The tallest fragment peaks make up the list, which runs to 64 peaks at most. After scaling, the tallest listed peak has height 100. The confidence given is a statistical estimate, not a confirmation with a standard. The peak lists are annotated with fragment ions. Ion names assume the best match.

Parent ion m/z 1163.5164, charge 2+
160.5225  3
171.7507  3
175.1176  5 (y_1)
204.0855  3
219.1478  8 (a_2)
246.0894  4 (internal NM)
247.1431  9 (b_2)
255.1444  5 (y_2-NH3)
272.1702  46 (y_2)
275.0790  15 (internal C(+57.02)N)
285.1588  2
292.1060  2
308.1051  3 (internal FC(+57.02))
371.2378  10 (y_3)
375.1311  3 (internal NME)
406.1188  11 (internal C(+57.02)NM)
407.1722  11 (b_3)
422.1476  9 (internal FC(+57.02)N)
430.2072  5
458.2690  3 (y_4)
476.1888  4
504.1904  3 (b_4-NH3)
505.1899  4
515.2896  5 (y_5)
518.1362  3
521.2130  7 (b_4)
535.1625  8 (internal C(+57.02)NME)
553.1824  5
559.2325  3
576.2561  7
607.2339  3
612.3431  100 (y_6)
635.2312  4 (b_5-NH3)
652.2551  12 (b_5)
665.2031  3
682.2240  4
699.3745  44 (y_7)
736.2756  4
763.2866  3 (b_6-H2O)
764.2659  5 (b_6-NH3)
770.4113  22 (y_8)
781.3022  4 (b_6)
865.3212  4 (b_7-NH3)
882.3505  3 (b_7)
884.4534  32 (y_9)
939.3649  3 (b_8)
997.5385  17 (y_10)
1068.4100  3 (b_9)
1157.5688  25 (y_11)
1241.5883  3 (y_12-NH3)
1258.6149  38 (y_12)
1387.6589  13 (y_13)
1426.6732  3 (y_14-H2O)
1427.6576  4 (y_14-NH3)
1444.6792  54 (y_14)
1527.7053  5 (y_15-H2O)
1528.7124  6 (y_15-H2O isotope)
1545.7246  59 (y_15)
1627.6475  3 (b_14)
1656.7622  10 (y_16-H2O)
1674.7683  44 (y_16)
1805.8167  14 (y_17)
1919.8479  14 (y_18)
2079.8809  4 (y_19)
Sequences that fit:
  VFC(+57.02)NMETGETC(+57.02)LNASPGSVPR (0.99)
Elemental formula: C95H152N28O34S3
Explained intensity: 92%
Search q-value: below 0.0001
From protein: Collagen type III alpha 1 chain (COL3A1, A0A8C0MYN9)
Protein positions: 1291-1311
Taxon: Canis lupus
Neutral mass: 2325.018 Da
Order taken from the database: V1-F2

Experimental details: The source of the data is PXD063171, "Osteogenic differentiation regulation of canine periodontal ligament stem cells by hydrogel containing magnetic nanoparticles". The sample material stems from Canis lupus lupus. The sample: material: periodontal ligament stem cells. Enzyme used for proteolysis: trypsin. Source instrument: Q Exactive.